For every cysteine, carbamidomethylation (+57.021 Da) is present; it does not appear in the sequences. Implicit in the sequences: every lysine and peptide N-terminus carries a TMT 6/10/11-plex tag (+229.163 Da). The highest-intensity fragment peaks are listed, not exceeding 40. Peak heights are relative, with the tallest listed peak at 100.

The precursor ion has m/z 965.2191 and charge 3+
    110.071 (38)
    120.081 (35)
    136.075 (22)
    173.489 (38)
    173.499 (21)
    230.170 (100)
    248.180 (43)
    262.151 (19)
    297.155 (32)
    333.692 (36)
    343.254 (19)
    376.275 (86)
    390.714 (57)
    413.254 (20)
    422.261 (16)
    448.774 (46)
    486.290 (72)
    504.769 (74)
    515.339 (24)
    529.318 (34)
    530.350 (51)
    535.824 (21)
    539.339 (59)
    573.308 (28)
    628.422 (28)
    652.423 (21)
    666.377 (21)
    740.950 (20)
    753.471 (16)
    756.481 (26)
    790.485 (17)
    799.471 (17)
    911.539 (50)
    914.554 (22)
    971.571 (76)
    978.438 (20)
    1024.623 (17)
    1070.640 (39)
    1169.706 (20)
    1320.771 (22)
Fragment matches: whole tag at 230.17 | y1 at 376.28 | b8 at 971.57 | y2 at 539.34 | y6 at 911.54 | b9 at 1070.64 | internal PAQ at 297.16 | b4 at 628.42 | b5 at 756.48 | b3 at 515.34 | y10 at 1320.77 | Imm-Y at 136.08 | b7 at 914.55 | y3 at 652.42 | b10 at 1169.71 | b1 at 343.25 | y7 at 1024.62 | y4 at 753.47
Interpretation: ITALQSAGVVVSMSPAQLGTTIYK (prob. 99%)
Precursor error: -1.6 ppm
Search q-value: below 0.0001
Protein's organism: Sus scrofa
Observed mass: 2892.635 Da

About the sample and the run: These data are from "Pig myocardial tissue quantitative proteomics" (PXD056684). The specimen is from Sus scrofa domesticus. The proteins had been digested by trypsin. Instrument: Orbitrap Fusion; fragmentation: HCD.